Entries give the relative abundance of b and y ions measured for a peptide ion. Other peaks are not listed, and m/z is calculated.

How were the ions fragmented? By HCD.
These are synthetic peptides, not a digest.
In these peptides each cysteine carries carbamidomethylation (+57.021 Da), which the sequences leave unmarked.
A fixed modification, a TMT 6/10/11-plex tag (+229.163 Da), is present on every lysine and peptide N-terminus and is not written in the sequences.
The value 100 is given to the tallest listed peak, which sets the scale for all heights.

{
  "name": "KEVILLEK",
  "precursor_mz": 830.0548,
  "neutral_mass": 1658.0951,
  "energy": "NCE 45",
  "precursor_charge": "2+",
  "ions": [[376.276,47.0,"y(1)+"],[464.815,10.0,"b(4)++"],[505.318,21.0,"y(2)+"],[521.357,4.0,"b(5)++"],[587.428,54.0,"b(1)+"],[618.402,19.0,"y(3)+"],[716.471,100.0,"b(2)+"],[731.486,17.0,"y(4)+"],[815.539,72.0,"b(3)+"],[844.570,9.0,"y(5)+"],[928.623,53.0,"b(4)+"],[943.639,4.0,"y(6)+"],[1041.707,28.0,"b(5)+"],[1072.682,4.0,"y(7)+"],[1154.791,9.0,"b(6)+"],[1283.834,4.0,"b(7)+"]]
}

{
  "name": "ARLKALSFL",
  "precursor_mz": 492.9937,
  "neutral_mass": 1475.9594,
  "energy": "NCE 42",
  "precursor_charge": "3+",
  "ions": [[132.102,96.1,"y(1)+"],[229.158,65.4,"b(2)++"],[279.170,100.0,"y(2)+"],[285.700,7.7,"b(3)++"],[301.207,26.9,"b(1)+"],[457.308,30.8,"b(2)+"],[464.329,57.7,"b(4)++"],[499.847,53.9,"b(5)++"],[556.389,46.1,"b(6)++"],[570.393,50.0,"b(3)+"],[588.887,7.7,"y(8)++"],[599.905,69.2,"b(7)++"],[907.581,7.7,"y(6)+"],[927.650,7.7,"b(4)+"],[998.688,7.7,"b(5)+"]]
}

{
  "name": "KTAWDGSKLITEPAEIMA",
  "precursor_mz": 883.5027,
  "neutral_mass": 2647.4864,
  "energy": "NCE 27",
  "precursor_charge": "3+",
  "ions": [[221.095,46.2,"y(2)+"],[334.180,7.7,"y(3)+"],[380.260,3.8,"b(3)++"],[530.813,26.9,"b(5)++"],[631.312,23.1,"y(6)+"],[766.434,7.7,"y(12)++"],[781.469,7.7,"b(8)++"],[838.011,19.2,"b(9)++"],[894.553,38.5,"b(10)++"],[945.077,19.2,"b(11)++"],[945.592,11.5,"b(4)+"],[1009.598,92.3,"b(12)++"],[1060.619,3.8,"b(5)+"],[1093.643,11.5,"b(14)++"],[1158.164,100.0,"b(15)++"],[1214.706,65.4,"b(16)++"]]
}

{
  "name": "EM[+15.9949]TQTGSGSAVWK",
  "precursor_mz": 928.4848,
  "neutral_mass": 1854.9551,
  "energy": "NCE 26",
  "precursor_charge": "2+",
  "ions": [[359.213,37.0,"b(1)+"],[376.276,80.0,"y(1)+"],[506.248,18.0,"b(2)+"],[562.355,100.0,"y(2)+"],[607.296,17.0,"b(3)+"],[661.423,30.0,"y(3)+"],[732.461,16.0,"y(4)+"],[735.354,28.0,"b(4)+"],[819.493,10.0,"y(5)+"],[836.402,26.0,"b(5)+"],[876.514,25.0,"y(6)+"],[893.424,12.0,"b(6)+"],[963.546,16.0,"y(7)+"],[980.456,14.0,"b(7)+"],[1020.568,46.0,"y(8)+"],[1037.477,5.0,"b(8)+"],[1121.615,35.0,"y(9)+"],[1195.546,18.0,"b(10)+"],[1249.674,22.0,"y(10)+"],[1294.615,45.0,"b(11)+"],[1350.721,14.0,"y(11)+"],[1480.694,21.0,"b(12)+"],[1497.757,10.0,"y(12)+"]]
}

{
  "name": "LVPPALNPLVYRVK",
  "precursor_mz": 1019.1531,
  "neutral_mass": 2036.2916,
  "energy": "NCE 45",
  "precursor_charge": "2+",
  "ions": [[343.254,100.0,"b(1)+"],[376.276,12.0,"y(1)+"],[442.323,21.0,"b(2)+"],[475.344,8.0,"y(2)+"],[552.361,1.0,"y(7)++"],[631.445,2.0,"y(3)+"],[749.969,2.0,"y(11)++"],[794.509,3.0,"y(4)+"],[893.577,2.0,"y(5)+"],[1006.661,1.0,"y(6)+"],[1103.714,10.0,"y(7)+"],[1217.757,4.0,"y(8)+"],[1330.841,2.0,"y(9)+"],[1401.878,2.0,"y(10)+"],[1498.931,4.0,"y(11)+"],[1595.984,9.0,"y(12)+"],[1695.052,1.0,"y(13)+"]]
}

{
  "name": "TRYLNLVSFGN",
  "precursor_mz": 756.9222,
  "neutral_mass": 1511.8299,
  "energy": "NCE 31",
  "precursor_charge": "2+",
  "ions": [[133.061,21.0,"y(1)+"],[190.082,39.0,"y(2)+"],[331.218,2.0,"b(1)+"],[337.151,23.0,"y(3)+"],[424.183,17.0,"y(4)+"],[439.258,14.0,"b(5)++"],[495.800,50.0,"b(6)++"],[523.251,3.0,"y(5)+"],[545.335,90.0,"b(7)++"],[588.851,100.0,"b(8)++"],[650.382,1.0,"b(3)+"],[662.385,39.0,"b(9)++"],[690.896,59.0,"b(10)++"],[763.466,3.0,"b(4)+"],[877.509,5.0,"b(5)+"],[990.593,10.0,"b(6)+"],[1089.662,17.0,"b(7)+"],[1176.694,9.0,"b(8)+"],[1323.762,1.0,"b(9)+"]]
}

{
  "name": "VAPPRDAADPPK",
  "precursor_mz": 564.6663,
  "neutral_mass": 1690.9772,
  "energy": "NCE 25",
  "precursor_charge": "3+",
  "ions": [[285.694,1.0,"y(3)++"],[376.276,6.0,"y(1)+"],[473.328,1.0,"y(2)+"],[561.809,100.0,"b(9)++"],[570.381,40.0,"y(3)+"]]
}

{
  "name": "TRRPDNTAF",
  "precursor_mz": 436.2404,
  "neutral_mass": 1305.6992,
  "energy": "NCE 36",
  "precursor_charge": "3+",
  "ions": [[166.086,100.0,"y(1)+"],[237.123,14.3,"y(2)+"],[244.163,2.0,"b(2)++"],[322.214,10.2,"b(3)++"],[370.740,8.2,"b(4)++"],[428.254,95.9,"b(5)++"],[485.275,42.9,"b(6)++"],[487.319,6.1,"b(2)+"],[535.799,42.9,"b(7)++"],[571.317,10.2,"b(8)++"]]
}

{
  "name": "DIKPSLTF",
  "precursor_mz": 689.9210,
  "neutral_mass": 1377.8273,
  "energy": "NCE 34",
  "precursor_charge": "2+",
  "ions": [[166.086,7.0,"y(1)+"],[267.134,16.0,"y(2)+"],[345.197,67.0,"b(1)+"],[380.218,1.0,"y(3)+"],[456.800,8.0,"b(4)++"],[458.281,27.0,"b(2)+"],[500.316,77.0,"b(5)++"],[556.858,100.0,"b(6)++"],[564.303,17.0,"y(5)+"],[607.381,82.0,"b(7)++"],[815.539,15.0,"b(3)+"],[921.561,10.0,"y(6)+"],[999.624,2.0,"b(5)+"],[1034.645,10.0,"y(7)+"],[1112.708,2.0,"b(6)+"]]
}